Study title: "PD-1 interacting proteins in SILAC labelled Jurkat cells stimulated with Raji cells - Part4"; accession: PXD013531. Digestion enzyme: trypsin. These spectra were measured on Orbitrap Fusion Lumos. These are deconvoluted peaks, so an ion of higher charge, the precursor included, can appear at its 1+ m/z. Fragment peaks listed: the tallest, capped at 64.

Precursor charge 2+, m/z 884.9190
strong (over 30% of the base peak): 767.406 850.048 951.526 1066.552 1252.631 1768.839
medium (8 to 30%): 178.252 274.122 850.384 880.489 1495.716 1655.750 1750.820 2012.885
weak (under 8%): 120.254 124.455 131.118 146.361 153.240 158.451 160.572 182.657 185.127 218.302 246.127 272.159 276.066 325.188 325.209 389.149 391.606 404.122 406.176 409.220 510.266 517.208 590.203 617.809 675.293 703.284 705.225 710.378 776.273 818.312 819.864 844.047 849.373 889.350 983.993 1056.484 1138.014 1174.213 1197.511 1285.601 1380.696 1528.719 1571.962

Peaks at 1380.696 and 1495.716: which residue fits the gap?
The residue matching the gap of 115.020 is aspartate (D), residue mass 115.027.

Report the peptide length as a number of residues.
It has 15 residues.

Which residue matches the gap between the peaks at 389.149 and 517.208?
Here the gap is 128.059, a match for glutamine (Q) with its residue mass of 128.059.

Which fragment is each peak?
185.127: y1 +R(+10.01), 272.159: y2 +S, 409.220: y3 +H, 510.266: y4 +T, 710.378: y6 +SL, 767.406: y7 +G, 880.489: y8 +L, 951.526: y9 +A, 1066.552: y10 +D, 1252.631: y11 +W, 1380.696: y12 +Q, 1495.716: y13 +D, 1655.750: y14 +C(+57.02), 274.122: b2 +IC(+57.02), 389.149: b3 +D, 517.208: b4 +Q, 703.284: b5 +W, 818.312: b6 +D, 889.350: b7 +A, 617.809: y11-H2O^2+, 819.864: y14-NH3^2+, 246.127: a2, 675.293: a5, 1768.839: prec, 276.066: internal C(+57.02)D, 404.122: internal C(+57.02)DQ, 590.203: internal C(+57.02)DQW

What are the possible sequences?
IC(+57.02)DQWDALGSLTHSR(+10.01)
ID confidence: firm
Other candidates: none in contention

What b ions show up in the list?
b2, b3, b4, b5, b6 and b7.

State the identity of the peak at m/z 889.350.
The ion observed at m/z 889.350 is b7. It represents the first 7 residues (ICDQWDA), charge 1+.